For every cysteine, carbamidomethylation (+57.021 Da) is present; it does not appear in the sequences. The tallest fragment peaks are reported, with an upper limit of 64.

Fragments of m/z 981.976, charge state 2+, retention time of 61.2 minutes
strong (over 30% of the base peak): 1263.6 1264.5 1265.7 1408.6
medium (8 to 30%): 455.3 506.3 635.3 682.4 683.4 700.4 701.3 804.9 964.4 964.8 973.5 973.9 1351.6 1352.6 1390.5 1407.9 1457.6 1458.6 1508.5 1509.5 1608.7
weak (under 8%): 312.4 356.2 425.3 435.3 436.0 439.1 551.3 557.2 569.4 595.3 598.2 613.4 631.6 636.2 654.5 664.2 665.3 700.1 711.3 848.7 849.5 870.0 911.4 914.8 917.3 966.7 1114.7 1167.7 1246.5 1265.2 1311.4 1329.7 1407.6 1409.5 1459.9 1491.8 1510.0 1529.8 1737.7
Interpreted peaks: 356.2 b3, 435.3 y4, 455.3 b4, 506.3 y5, 595.3 b6-H2O, 613.4 b6, 635.3 y6, 636.2 y6 isotope, 682.4 b7-H2O, 700.4 b7, 804.9 y16++, 849.5 y8, 973.9 precursor-NH3++, 1246.5 y12-NH3, 1263.6 y12, 1407.6 y14, 1457.6 b14, 1491.8 y15-NH3
Proposed peptides:
1. IIEVTGSPSTEDVEASNSK | 99%
Cleavages seen: 9 of 18
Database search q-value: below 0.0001
Protein match: Mitogen-activated protein kinase (AB1Y20_002178, A0AB34J770)
Position in protein: 233-251
Precursor neutral mass: 1961.937 Da
Order taken from the database: I1-E3, P8-E11, D12-V13, S16-K19

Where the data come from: Organism(s): Prymnesium parvum. Proteolysis was carried out with trypsin. Fragmentation: CID; instrument: Orbitrap Fusion. The fragment scans are low resolution (about ±0.5 m/z).